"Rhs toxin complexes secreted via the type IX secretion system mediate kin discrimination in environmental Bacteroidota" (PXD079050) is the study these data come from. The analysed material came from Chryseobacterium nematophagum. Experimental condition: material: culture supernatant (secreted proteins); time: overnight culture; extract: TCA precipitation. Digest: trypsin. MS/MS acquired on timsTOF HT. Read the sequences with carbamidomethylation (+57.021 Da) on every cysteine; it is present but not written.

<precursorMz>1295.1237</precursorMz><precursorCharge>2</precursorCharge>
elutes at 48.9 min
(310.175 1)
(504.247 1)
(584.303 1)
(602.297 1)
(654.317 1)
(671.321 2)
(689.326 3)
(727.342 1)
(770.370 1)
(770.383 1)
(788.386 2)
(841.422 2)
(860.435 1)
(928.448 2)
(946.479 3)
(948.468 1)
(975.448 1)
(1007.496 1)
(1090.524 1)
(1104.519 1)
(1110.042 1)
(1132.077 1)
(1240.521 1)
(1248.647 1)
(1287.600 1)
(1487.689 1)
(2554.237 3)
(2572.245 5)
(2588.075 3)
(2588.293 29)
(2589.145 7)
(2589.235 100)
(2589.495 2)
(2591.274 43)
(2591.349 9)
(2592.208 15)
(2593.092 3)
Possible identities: {"TWSSNLVASPSENIQFTGATGMYK": "highly likely, 90%"}
Mods: none; Calculated monoisotopic mass: 2588.2217 Da; Intensity explained: 47%; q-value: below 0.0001; Neutral mass: 2588.233 Da
Peak identities: p (2589.235) | b9 (946.479) | b6 (689.326) | b9-18 (928.448) | b6-18 (671.321) | b7 (788.386) | b8-18 (841.422) | b7-18 (770.383) | y9 (975.448) | y7 (727.342) | y2 (310.175) | y19^2+ (1007.496)